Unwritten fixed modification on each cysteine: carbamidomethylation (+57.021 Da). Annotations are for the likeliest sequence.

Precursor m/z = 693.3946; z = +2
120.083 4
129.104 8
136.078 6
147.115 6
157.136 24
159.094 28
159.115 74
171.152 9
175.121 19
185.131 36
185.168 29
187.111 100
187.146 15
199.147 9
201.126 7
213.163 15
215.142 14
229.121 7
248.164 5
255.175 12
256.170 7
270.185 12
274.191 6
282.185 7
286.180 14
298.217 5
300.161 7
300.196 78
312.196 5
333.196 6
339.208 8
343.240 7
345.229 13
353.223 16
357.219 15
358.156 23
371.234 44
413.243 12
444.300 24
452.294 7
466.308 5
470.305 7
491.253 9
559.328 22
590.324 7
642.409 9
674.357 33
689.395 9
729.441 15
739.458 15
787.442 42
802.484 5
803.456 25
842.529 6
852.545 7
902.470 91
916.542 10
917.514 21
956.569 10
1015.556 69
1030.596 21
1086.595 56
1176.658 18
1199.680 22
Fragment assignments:
ion	m/z
y1+	175.121
y2+	274.191
y3+	345.229
y4+	444.300
y5+	559.328
y6+	674.357
y7+	787.442
y8+	902.470
y9+	1015.556
y10+	1086.595
y11+	1199.680
b2+	187.111
b3+	300.196
b4+	371.234
b3-H2O+	282.185
b4-H2O+	353.223
b5-H2O+	466.308
a2+	159.115
a4+	343.240
int LA-CO	157.136
int LA	185.131
int VL-CO	185.168
int LD-CO	201.126
int VL	213.163
int LD	229.121
int VAV	270.185
int LAL	298.217
int ALD	300.161
int LALD	413.243
Sequence: SVLALDLDDVAVR
Confidence: 99%
Monoisotopic mass: 1384.7562 Da
Error: +13.3 ppm
Protein match: Ribosomal protein L11 methyltransferase (prmA, A0A1D2L8J4)
Location: 200-212
Taxon: Brochothrix thermosphacta
Observed mass: 1384.775 Da
Probable co-eluting peptide: NGWIDIVVGGETK, 2+, precursor 694.38. Ions: y1+ 147.115, y2+ 248.164, b3+ 358.156, y5+ 491.253, y6+ 590.324, y7+ 689.395, y8+ 802.484, y10+ 1030.596

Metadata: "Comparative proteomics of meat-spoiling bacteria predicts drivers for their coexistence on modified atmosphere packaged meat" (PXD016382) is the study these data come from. Enzyme: trypsin. Instrument and fragmentation method: Q Exactive HF-X, HCD.